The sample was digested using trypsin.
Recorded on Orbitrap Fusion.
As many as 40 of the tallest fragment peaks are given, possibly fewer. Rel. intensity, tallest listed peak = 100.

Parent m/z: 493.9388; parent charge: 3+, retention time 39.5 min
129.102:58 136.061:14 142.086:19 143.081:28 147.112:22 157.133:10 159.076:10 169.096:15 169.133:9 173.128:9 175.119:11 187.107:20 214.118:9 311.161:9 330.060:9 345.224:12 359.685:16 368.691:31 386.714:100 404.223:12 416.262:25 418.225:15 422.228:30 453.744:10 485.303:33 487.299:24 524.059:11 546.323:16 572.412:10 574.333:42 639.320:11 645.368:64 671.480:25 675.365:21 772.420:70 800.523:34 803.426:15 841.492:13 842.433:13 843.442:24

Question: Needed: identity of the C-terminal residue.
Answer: Arginine, written R.

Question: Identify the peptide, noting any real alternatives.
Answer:
1. KAHNTSPVASAALGR | almost certain, 99%

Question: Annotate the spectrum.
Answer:
| m/z | ion |
|---|---|
| 175.119 | y1 |
| 311.161 | b6-H2O(2+) |
| 345.224 | y3 |
| 359.685 | b7-H2O(2+) |
| 368.691 | b7(2+) |
| 416.262 | y4 |
| 418.225 | b8(2+) |
| 453.744 | b9(2+) |
| 487.299 | y5 |
| 574.333 | y6 |
| 639.320 | b6 |
| 645.368 | y7 |
| 841.492 | y9 |
Likely interfering peptide: AAAPETLQGK, 2+, precursor 493.27. Ions: b2 143.081, y1 147.112, b3 214.118, y5 546.323, y6 675.365, y7 772.420